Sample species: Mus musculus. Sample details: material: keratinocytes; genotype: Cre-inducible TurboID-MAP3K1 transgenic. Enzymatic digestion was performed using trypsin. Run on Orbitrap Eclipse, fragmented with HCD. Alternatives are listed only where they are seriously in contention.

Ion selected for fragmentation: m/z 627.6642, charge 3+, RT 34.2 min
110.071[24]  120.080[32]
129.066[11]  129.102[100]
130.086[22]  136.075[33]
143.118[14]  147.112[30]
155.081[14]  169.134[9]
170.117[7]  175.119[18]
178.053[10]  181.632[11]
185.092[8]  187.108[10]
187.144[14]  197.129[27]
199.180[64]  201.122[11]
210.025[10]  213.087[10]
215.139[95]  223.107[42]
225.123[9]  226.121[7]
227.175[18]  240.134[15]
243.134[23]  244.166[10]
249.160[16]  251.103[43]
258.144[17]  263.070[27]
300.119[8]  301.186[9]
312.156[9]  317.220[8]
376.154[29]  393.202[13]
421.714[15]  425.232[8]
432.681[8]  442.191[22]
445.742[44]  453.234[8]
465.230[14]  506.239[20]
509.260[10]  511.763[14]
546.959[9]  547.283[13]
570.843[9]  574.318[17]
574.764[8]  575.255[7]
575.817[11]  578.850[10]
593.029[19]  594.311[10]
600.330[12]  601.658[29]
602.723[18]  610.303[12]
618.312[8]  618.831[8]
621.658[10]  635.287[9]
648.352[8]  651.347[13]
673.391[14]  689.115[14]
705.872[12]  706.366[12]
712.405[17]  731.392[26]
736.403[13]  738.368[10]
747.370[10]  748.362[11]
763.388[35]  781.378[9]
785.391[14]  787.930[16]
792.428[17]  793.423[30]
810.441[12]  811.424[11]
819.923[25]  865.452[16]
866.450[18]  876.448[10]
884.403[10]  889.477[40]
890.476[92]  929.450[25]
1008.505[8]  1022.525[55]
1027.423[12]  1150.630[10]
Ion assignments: [(110.071, "imm H"), (129.102, "y1-18"), (130.086, "y1-17"), (147.112, "y1"), (215.139, "a2"), (225.123, "b2-18"), (243.134, "b2"), (258.144, "y2-17"), (376.154, "int(IDM(ox))"), (421.714, "b7-17^2+"), (453.234, "b4-18"), (509.260, "y13^3+"), (511.763, "y9^2+"), (574.318, "y5"), (575.817, "y10^2+"), (621.658, "precursor-18^3+"), (673.391, "y6"), (705.872, "y12^2+"), (731.392, "y13-64^2+"), (738.368, "b13-18^2+"), (747.370, "b13^2+"), (763.388, "y13^2+"), (787.930, "y14-64^2+"), (792.428, "y7-18"), (793.423, "y7-17"), (810.441, "y7"), (811.424, "y14-17^2+"), (819.923, "y14^2+"), (1022.525, "y9"), (1150.630, "y10")]
Top hit: EIIDM(ox)IKPDHVEGIQK (confidence 99%)
PTMs: oxidation on M5; Calculated mass: 1879.9713 Da; Precursor mass error: -0.3 ppm; Intensity explained: 38%; Bond coverage: 10 of 15; Source protein: Kinectin (Ktn1, Q61595); Protein's organism: Mus musculus; Precursor neutral mass: 1879.971 Da; Order taken from the database: E1-I2, M5-I6, P8-D9, E12-G13, I14-Q15